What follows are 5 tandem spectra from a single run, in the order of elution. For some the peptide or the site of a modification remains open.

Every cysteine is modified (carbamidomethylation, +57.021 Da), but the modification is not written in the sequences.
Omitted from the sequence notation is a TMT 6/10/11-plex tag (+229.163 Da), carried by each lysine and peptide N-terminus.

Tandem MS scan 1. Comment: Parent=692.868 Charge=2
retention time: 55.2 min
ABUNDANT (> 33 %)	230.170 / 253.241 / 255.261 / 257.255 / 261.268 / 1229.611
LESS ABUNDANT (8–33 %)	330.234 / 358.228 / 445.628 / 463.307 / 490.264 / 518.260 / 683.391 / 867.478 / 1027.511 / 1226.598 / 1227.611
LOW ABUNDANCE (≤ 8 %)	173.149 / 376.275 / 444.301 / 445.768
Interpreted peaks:
y1 376.275
y2 463.307
y4 683.391
y6 867.478
y7 1027.511
b1 358.228
b2 518.260
a1 330.234
a2 490.264
cleaved tag 230.170
Proposed peptides:
#1 QCPSGYSK - 85%
Share of listed intensity explained: 29%
Stretches of unproven order: P3-S4, G5-Y6

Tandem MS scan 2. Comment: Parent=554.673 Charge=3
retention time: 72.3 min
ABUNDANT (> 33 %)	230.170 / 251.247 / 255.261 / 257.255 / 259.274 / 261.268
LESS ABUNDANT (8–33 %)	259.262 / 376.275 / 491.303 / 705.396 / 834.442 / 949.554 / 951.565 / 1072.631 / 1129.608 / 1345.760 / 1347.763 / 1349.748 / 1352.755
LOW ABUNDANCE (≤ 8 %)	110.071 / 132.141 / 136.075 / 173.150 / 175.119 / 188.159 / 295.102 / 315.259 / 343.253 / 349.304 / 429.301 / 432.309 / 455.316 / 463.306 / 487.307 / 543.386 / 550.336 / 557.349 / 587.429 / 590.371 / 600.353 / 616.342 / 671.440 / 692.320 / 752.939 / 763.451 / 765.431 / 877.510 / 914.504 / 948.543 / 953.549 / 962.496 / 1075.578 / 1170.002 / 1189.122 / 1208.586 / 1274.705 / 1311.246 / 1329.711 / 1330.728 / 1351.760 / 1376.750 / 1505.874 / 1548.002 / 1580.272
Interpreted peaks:
y1 376.275
y2 491.303
y3 590.371
y4 705.396
y5 834.442
y6 962.496
y7 1075.578
b1 587.429
b5 1072.631
cleaved tag 230.170
Proposed peptides:
#1 KLQEDVDK - 90%
Share of listed intensity explained: 15%
Stretches of unproven order: none

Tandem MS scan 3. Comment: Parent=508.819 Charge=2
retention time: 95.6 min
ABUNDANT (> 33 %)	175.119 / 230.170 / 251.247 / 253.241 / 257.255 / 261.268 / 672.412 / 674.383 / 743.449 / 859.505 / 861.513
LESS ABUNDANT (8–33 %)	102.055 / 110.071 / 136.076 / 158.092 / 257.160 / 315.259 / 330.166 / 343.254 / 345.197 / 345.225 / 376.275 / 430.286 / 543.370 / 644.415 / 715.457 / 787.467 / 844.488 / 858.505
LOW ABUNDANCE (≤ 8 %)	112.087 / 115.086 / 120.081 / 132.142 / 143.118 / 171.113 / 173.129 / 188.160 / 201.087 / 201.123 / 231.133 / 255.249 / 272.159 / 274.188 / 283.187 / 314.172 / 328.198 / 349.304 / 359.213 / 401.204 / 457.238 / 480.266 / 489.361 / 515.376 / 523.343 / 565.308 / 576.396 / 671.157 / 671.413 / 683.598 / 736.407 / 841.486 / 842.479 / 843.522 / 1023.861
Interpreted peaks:
y1 175.119
y2 274.188
y3 345.225
y6 674.383
b1 343.254
b2 430.286
b3 543.370
b4 672.412
b5 743.449
y1-NH3 158.092
y2-NH3 257.160
y3-NH3 328.198
y4-NH3 457.238
a1 315.259
a3 515.376
a4 644.415
a5 715.457
internal-IEA 314.172
internal-SIE 330.166
internal-SIEA 401.204
immonium E 102.055
immonium R-NH3 112.087
cleaved tag 230.170
Proposed peptides:
#1 ISIEAVR - 85%
Share of listed intensity explained: 39%
Stretches of unproven order: none

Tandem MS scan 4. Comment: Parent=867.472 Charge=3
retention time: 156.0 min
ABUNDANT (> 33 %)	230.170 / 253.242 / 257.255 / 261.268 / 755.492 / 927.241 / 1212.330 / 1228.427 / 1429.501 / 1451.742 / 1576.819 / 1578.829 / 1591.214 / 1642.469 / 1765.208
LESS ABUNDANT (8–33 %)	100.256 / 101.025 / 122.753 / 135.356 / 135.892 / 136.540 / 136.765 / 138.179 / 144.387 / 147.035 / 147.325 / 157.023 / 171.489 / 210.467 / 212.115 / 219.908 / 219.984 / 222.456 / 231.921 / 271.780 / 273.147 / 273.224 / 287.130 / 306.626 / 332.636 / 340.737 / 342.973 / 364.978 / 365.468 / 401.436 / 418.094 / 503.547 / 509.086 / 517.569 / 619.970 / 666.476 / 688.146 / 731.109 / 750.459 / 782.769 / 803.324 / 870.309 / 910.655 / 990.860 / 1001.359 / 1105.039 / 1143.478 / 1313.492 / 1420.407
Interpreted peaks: no assignments
Proposed peptides: not identified

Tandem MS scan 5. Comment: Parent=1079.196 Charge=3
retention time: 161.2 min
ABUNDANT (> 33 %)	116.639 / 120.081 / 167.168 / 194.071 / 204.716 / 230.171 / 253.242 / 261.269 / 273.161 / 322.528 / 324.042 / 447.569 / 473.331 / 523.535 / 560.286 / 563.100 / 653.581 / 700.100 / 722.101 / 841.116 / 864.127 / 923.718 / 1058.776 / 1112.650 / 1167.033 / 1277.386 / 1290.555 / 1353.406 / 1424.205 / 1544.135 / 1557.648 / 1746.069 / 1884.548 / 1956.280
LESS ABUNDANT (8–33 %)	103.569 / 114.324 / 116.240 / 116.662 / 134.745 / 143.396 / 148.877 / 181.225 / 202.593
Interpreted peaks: no assignments
Proposed peptides: unknown

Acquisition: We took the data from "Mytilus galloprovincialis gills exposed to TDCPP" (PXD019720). Taxon: Mytilus galloprovincialis. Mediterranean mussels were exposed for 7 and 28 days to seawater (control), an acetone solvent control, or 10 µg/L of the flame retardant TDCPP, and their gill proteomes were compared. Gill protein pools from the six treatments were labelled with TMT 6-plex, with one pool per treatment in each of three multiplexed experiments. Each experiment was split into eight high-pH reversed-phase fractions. Gill proteins extracted in urea/thiourea/CHAPS, pooled (4 gills), acetone-precipitated, reduced, alkylated, trypsin-digested, TMT6plex-labelled, high-pH reversed-phase fractionated (8 fractions); nanoLC-MS/MS on an LTQ Orbitrap Elite. Enzymatic digestion was performed using trypsin. Tandem mass spectra were obtained on LTQ Orbitrap Elite.